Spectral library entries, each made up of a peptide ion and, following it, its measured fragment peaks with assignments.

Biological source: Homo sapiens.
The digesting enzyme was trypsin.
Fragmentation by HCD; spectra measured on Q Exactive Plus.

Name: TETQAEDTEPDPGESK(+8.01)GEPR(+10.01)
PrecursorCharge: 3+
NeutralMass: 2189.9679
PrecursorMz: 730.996
productMz: [155.081, 185.093, 203.103, 213.086, 230.114, 231.097, 282.180, 284.124, 301.153, 328.113, 331.161, 332.147, 442.199, 460.205, 468.246, 478.748, 487.256, 487.755, 528.194, 531.242, 546.204, 593.794, 649.314, 680.787, 691.387, 693.327, 708.837, 766.360, 821.868, 830.873, 866.396, 877.443, 930.441, 935.341, 973.508, 974.505, 1048.433, 1186.581, 1187.561, 1263.504]
h: [5.8, 7.4, 37.5, 17.3, 28.2, 48.2, 46.5, 5.9, 6.6, 10.8, 6.4, 9.8, 6.5, 6.4, 11.3, 7.9, 11.9, 100.0, 6.9, 5.5, 5.6, 39.2, 10.1, 8.0, 13.2, 10.2, 6.0, 9.0, 7.1, 16.6, 25.8, 7.2, 5.9, 10.3, 9.7, 81.1, 8.6, 46.3, 20.3, 5.5]
ion: ["int(PG)", null, "a(2)", "b(2)-H2O", "int(TQ)", "b(2)", "y(2)", "int(PGE)", "int(TQA)", null, null, "b(3)", "b(4)-H2O", "b(4)", "y(4)", "y(9)-H2O²⁺", null, "y(9)²⁺", null, "b(5)", null, "y(11)²⁺", "y(12)-H2O²⁺", null, "y(6)", null, "y(13)²⁺", "y(14)²⁺", "y(15)-H2O²⁺", "y(15)²⁺", "y(16)²⁺", "y(8)", null, null, null, "y(9)", null, "y(11)", null, null]
Certainty: secure, 99%

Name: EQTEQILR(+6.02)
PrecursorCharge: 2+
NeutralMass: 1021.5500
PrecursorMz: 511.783
productMz: [114.055, 129.066, 131.082, 133.128, 136.076, 137.103, 137.117, 151.137, 155.127, 159.077, 173.129, 181.139, 183.077, 187.144, 195.077, 201.088, 215.140, 226.118, 230.114, 240.098, 254.113, 262.170, 265.181, 272.124, 294.222, 302.196, 407.306, 413.228, 427.245, 431.239, 508.298, 535.367, 664.409, 681.391, 694.356, 752.428, 765.457, 809.386, 823.462, 910.499]
h: [31.5, 37.1, 41.4, 27.9, 34.7, 23.5, 24.0, 19.4, 48.5, 35.0, 20.8, 30.6, 26.6, 100.0, 13.4, 36.6, 14.7, 20.5, 16.1, 23.2, 37.5, 12.3, 21.4, 22.5, 21.8, 41.3, 16.7, 19.1, 12.6, 19.7, 14.0, 31.3, 24.5, 47.8, 15.8, 91.6, 53.7, 40.2, 38.7, 42.1]
ion: [null, null, null, null, null, null, null, null, null, null, null, "y(1)", null, null, null, null, null, null, "a(2)", "b(2)-H2O", null, null, null, null, "y(2)", null, "y(3)", null, null, null, null, "y(4)", "y(5)", null, null, null, "y(6)", null, null, null]
Certainty: secure, 99%

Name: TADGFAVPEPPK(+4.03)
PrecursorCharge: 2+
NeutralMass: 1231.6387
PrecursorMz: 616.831
productMz: [129.066, 129.103, 136.076, 145.097, 147.113, 151.139, 171.113, 173.092, 173.130, 175.120, 187.144, 189.087, 201.124, 215.139, 216.098, 227.104, 244.093, 248.190, 272.167, 276.136, 288.120, 320.124, 344.093, 344.237, 345.094, 345.148, 345.244, 391.162, 444.162, 474.199, 545.242, 571.341, 573.341, 670.412, 741.446, 888.512, 921.468, 945.540, 1017.595, 1060.562]
h: [4.4, 6.4, 8.6, 79.2, 4.4, 5.4, 6.1, 69.3, 4.5, 4.6, 7.5, 4.6, 5.0, 4.7, 8.7, 7.3, 5.6, 11.5, 13.0, 4.4, 8.6, 8.2, 4.2, 5.6, 5.4, 4.9, 100.0, 9.1, 8.8, 4.8, 7.4, 49.1, 10.7, 13.5, 17.3, 4.2, 6.9, 13.1, 4.7, 21.9]
ion: [null, null, null, "a(2)", null, "y(1)", "int(AV)", "b(2)", null, null, null, null, null, null, null, "int(PE)", "int(ADG)", "y(2)", null, "int(GFA)", "b(3)", "int(DGF)", null, null, null, null, "y(3)", "int(ADGF)", null, "b(5)-H2O", "b(6)-H2O", "y(5)", null, "y(6)", "y(7)", "y(8)", null, "y(9)", null, "y(10)"]
Certainty: secure, 99%